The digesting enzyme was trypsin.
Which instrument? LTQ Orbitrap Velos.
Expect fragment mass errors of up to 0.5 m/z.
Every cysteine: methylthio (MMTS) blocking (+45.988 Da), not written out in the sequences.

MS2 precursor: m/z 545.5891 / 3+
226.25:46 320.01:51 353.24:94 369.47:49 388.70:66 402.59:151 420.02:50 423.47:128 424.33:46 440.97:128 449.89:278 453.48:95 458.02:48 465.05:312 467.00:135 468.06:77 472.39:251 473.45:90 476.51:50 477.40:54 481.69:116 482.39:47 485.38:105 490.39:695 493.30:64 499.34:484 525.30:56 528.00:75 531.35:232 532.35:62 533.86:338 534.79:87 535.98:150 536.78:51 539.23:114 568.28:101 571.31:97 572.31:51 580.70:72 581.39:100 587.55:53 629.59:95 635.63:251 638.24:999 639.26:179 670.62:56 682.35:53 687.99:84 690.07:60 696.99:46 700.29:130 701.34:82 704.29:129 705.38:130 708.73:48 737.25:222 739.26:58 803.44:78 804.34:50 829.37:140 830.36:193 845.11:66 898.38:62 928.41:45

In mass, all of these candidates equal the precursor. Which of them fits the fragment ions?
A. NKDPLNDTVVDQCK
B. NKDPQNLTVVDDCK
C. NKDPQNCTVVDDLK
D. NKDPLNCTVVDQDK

Option A, NKDPLNDTVVDQCK. Tally of matched b and y ions: 16 for A, 3 for B, 5 for C and 9 for D.

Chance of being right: 99%
Annotation:
* 449.89 = b8 2+
* 477.40 = y8 2+
* 490.39 = b9-H2O 2+
* 499.34 = b9 2+
* 533.86 = y9 2+
* 539.23 = y4
* 568.28 = b5
* 638.24 = y5
* 682.35 = b6
* 696.99 = y12 2+
* 737.25 = y6
* 898.38 = b8